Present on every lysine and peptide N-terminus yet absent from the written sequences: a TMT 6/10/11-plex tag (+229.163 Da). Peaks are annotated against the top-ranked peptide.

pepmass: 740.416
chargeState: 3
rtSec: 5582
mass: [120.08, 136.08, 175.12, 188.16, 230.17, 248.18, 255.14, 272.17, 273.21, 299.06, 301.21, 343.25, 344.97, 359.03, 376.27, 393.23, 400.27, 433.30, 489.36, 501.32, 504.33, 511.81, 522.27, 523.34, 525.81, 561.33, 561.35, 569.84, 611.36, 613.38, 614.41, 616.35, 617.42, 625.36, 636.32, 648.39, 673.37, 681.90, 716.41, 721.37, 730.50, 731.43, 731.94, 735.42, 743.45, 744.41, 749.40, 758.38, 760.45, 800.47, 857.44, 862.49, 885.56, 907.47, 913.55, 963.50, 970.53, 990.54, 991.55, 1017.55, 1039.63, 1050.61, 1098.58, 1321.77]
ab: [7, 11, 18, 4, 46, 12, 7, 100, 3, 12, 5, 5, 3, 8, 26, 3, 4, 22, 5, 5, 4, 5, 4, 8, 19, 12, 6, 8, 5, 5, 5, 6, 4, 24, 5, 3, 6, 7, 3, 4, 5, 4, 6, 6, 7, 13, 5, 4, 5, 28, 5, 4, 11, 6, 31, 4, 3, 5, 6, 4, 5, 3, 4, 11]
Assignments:
mz,ion
175.12,y1
230.17,whole tag
255.14,y2-NH3
272.17,y2
400.27,b2
501.32,b3
525.81,b8++
561.33,b9++
614.41,b4
616.35,b10-H2O++
625.36,b10++
681.90,b11++
731.43,b12++
731.94,b12++ isotope
743.45,b5
758.38,y7
800.47,b6
857.44,y8
885.56,a7
913.55,b7
970.53,y9
1050.61,b8
1098.58,y10
Sequences that fit:
#1 GITLEGLHAQLVGSNLDPR [almost certain]
Monoisotopic mass: 2218.2273 Da; Backbone bonds with an ion: 13 of 18; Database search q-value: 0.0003; Precursor neutral mass: 2218.226 Da; Order not shown by the fragments: G1-I2, G13-D17

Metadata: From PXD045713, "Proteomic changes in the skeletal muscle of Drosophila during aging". Taxon: Drosophila melanogaster. Sample conditions: run type: fraction series; strain: w1118; material: thorax (skeletal muscle), male; mixed conditions: age 1 week and 8 weeks; fraction: 4. Digest: trypsin. Fragment spectra were generated by HCD and measured on Orbitrap Fusion.